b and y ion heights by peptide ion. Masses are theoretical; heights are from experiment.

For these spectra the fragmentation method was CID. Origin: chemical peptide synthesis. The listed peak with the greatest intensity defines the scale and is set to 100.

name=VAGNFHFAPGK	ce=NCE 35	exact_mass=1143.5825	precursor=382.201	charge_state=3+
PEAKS
	171.1128 <8> <b2>
	301.1870 <2> <y3>
	487.7458 <100> <y9++>
	519.2925 <1> <y5>
	523.2643 <39> <y10++>

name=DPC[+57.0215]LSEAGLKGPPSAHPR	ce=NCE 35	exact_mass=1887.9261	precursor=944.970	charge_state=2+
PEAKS
	658.8571 <1> <y13++>
	664.3525 <1> <y6>
	702.2763 <2> <b6>
	758.9152 <2> <y15++>
	761.4053 <8> <y7>
	773.3134 <2> <b7>
	818.4268 <22> <y8>
	830.3349 <3> <b8>
	838.9305 <5> <y16++>
	887.4568 <100> <y17++>
	1059.6058 <2> <y10>
	1071.5139 <1> <b10>
	1116.6272 <5> <y11>
	1128.5354 <5> <b11>
	1187.6643 <5> <y12>
	1316.7069 <2> <y13>
	1403.7390 <4> <y14>
	1617.7689 <3> <b16>

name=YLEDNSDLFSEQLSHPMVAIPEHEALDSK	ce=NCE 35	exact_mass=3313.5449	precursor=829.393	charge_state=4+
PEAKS
	277.1547 <15> <b2>
	400.2009 <19> <y7++>
	406.1973 <7> <b3>
	513.2485 <30> <y9++>
	521.2242 <7> <b4>
	533.2930 <4> <y5>
	558.6154 <4> <y15+++>
	569.7906 <4> <y10++>
	635.2672 <7> <b5>
	662.3356 <7> <y6>
	668.0070 <4> <y18+++>
	720.3636 <4> <y13++>
	722.2991 <7> <b6>
	740.0318 <44> <y20+++>
	768.8900 <11> <y14++>
	789.0546 <52> <y21+++>
	799.3945 <4> <y7>
	837.3261 <7> <b7>
	880.9354 <22> <y16++>
	894.1023 <44> <y24+++>
	928.0937 <4> <b24+++>
	928.4371 <4> <y8>
	932.1166 <44> <y25+++>
	937.4775 <15> <y17++>
	938.4234 <7> <b16++>
	950.4102 <4> <b8>
	970.4589 <100> <y26+++>
	1001.5068 <7> <y18++>
	1025.4899 <52> <y9>
	1027.8097 <89> <b27+++>
	1051.1678 <19> <y28+++>
	1053.4779 <7> <b18++>
	1066.0281 <4> <y19++>
	1088.9965 <22> <b19++>
	1109.5441 <30> <y20++>
	1138.5739 <4> <y10>
	1145.5385 <11> <b20++>
	1183.0782 <26> <y21++>
	1184.5106 <15> <b10>
	1209.6110 <4> <y11>
	1239.6204 <11> <y22++>
	1297.1338 <7> <y23++>
	1340.6498 <7> <y24++>

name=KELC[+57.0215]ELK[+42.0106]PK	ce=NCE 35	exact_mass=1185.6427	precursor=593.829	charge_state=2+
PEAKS
	244.1656 <42> <y2>
	258.1448 <5> <b2>
	371.2289 <8> <b3>
	408.7178 <1> <y6++>
	414.2711 <23> <y3>
	465.2599 <2> <y7++>
	472.2495 <2> <b7++>
	527.3552 <25> <y4>
	529.7812 <1> <y8++>
	531.2595 <4> <b4>
	656.3978 <16> <y5>
	660.3021 <12> <b5>
	773.3862 <16> <b6>
	816.4284 <41> <y6>
	929.5125 <78> <y7>
	943.4918 <100> <b7>
	1040.5444 <6> <b8>
	1058.5551 <86> <y8>

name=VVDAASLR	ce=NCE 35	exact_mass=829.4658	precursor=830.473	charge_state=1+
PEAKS
	288.2030 <1> <y2>
	314.1711 <1> <b3>
	375.2350 <1> <y3>
	385.2082 <2> <b4>
	446.2722 <2> <y4>
	517.3093 <100> <y5>
	543.2773 <2> <b6>
	632.3362 <4> <y6>
	656.3614 <2> <b7>

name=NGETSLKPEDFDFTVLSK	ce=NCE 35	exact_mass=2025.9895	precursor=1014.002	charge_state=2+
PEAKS
	347.2289 <3> <y3>
	446.2973 <2> <y4>
	547.3450 <2> <y5>
	602.2780 <4> <b6>
	694.4134 <12> <y6>
	713.3666 <2> <y12++>
	730.3730 <6> <b7>
	791.3570 <2> <b14++>
	809.4404 <3> <y7>
	813.4247 <3> <y14++>
	863.9485 <17> <y15++>
	928.4698 <2> <y16++>
	940.9493 <1> <b17++>
	956.4683 <20> <b9>
	1071.4952 <14> <b10>
	1200.5782 <2> <y10>
	1218.5637 <2> <b11>
	1297.6311 <100> <y11>
	1333.5907 <11> <b12>
	1425.7261 <19> <y12>
	1480.6591 <3> <b13>
	1538.8101 <4> <y13>
	1581.7068 <4> <b14>
	1625.8422 <2> <y14>
	1680.7751 <7> <b15>
	1726.8898 <2> <y15>
	1793.8593 <9> <b16>
	1880.8912 <2> <b17>

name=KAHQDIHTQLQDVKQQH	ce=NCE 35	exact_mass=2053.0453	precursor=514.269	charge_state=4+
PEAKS
	156.0768 <4> <y1>
	270.6481 <4> <y4++>
	320.1823 <62> <y5++>
	337.1983 <2> <b3>
	377.6957 <1> <y6++>
	412.1939 <3> <y3>
	415.7170 <3> <b7++>
	434.2301 <1> <b11+++>
	454.5689 <11> <y11+++>
	465.2568 <4> <b4>
	466.2408 <3> <b8++>
	472.5724 <2> <b12+++>
	492.2635 <100> <y12+++>
	498.2671 <4> <y8++>
	505.5952 <5> <b13+++>
	530.2701 <3> <b9++>
	540.2889 <7> <y4>
	562.2964 <4> <y9++>
	573.2921 <4> <y14+++>
	580.2838 <41> <b5>
	586.8122 <4> <b10++>
	590.9797 <2> <b15+++>
	612.8202 <17> <y10++>
	618.9783 <20> <y15+++>
	633.6659 <7> <b16+++>
	639.3573 <4> <y5>
	642.6574 <30> <y16+++>
	650.8415 <3> <b11++>
	681.3497 <4> <y11++>
	693.3679 <3> <b6>
	708.3549 <40> <b12++>
	754.3842 <3> <y6>
	757.8892 <9> <b13++>
	795.4052 <1> <y13++>
	830.4268 <1> <b7>
	859.4344 <2> <y14++>
	885.9659 <1> <b15++>

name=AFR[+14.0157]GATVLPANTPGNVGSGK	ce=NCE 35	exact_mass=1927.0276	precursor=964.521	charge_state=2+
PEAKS
	291.1663 <1> <y3>
	348.1878 <7> <y4>
	389.2296 <2> <b3>
	446.2510 <1> <b4>
	447.2562 <7> <y5>
	465.7356 <1> <y10++>
	561.2991 <2> <y6>
	607.3380 <3> <b12++>
	618.3206 <5> <y7>
	684.3751 <1> <b14++>
	715.3734 <62> <y8>
	717.4042 <19> <b7>
	770.4099 <2> <y17++>
	790.9308 <9> <b16++>
	816.4210 <13> <y9>
	819.4415 <4> <b17++>
	830.4883 <100> <b8>
	855.4683 <5> <y18++>
	862.9576 <2> <b18++>
	891.4683 <5> <b19++>
	927.5411 <2> <b9>
	929.0025 <6> <y19++>
	930.4639 <6> <y10>
	998.5782 <11> <b10>
	1001.5010 <1> <y11>
	1098.5538 <82> <y12>
	1112.6211 <21> <b11>
	1211.6378 <12> <y13>
	1213.6688 <53> <b12>
	1310.7216 <4> <b13>
	1367.7430 <3> <b14>
	1411.7540 <3> <y15>
	1481.7859 <5> <b15>
	1482.7911 <6> <y16>
	1539.8125 <3> <y17>
	1580.8544 <15> <b16>
	1637.8759 <4> <b17>
	1724.9078 <1> <b18>
	1781.9293 <2> <b19>

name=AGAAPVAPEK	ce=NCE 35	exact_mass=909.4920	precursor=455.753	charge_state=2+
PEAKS
	200.1030 <16> <b3>
	271.1401 <37> <b4>
	272.1605 <3> <y5++>
	320.6869 <10> <y6++>
	356.2054 <3> <y7++>
	368.1928 <1> <b5>
	373.2082 <6> <y3>
	391.7240 <4> <y8++>
	420.2347 <1> <y9++>
	444.2453 <2> <y4>
	467.2613 <2> <b6>
	538.2984 <5> <b7>
	543.3137 <2> <y5>
	640.3665 <100> <y6>
	711.4036 <8> <y7>
	764.3937 <2> <b9>
	782.4407 <3> <y8>